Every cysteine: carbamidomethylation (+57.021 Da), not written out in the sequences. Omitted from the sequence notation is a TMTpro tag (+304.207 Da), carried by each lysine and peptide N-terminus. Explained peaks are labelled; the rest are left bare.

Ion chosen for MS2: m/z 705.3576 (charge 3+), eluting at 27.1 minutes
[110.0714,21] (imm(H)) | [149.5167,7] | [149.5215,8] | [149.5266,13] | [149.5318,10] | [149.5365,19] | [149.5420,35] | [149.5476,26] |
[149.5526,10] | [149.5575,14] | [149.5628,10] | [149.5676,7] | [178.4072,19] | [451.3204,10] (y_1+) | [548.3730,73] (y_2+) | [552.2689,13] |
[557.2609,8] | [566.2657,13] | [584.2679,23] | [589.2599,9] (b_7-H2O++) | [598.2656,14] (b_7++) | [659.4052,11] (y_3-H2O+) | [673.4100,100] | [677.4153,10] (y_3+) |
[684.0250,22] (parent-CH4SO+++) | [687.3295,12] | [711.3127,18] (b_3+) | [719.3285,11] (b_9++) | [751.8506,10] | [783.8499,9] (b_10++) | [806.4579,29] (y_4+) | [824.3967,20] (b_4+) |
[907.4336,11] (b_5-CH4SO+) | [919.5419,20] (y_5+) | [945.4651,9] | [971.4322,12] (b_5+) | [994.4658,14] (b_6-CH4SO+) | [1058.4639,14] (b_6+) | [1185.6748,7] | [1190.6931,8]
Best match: DCMLM(ox)SHLEEPK - very strong, 99%
Mods: oxidation on M5
Molecular formula: C77[13C]14H150N18[15N]4O28S3
Calculated monoisotopic mass: 2113.0503 Da
Precursor mass error: +0.3 ppm
Matched intensity: 46%
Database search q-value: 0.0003
Species: Homo sapiens
Measured neutral mass: 2113.051 Da

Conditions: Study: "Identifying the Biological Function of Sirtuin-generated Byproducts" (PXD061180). The analysed material came from Homo sapiens. Sample conditions: strain: HCT116; material: cell lysate; extract: soluble fraction after 48-58 °C heat gradient; multiplexed treatments: water control, O-acetyl-ADP-ribose, ADP-ribose, nicotinamide, NAD, AMP (1 mM each). The protease here was trypsin. For these measurements the instrument was Orbitrap Fusion Lumos and fragmentation was done by HCD.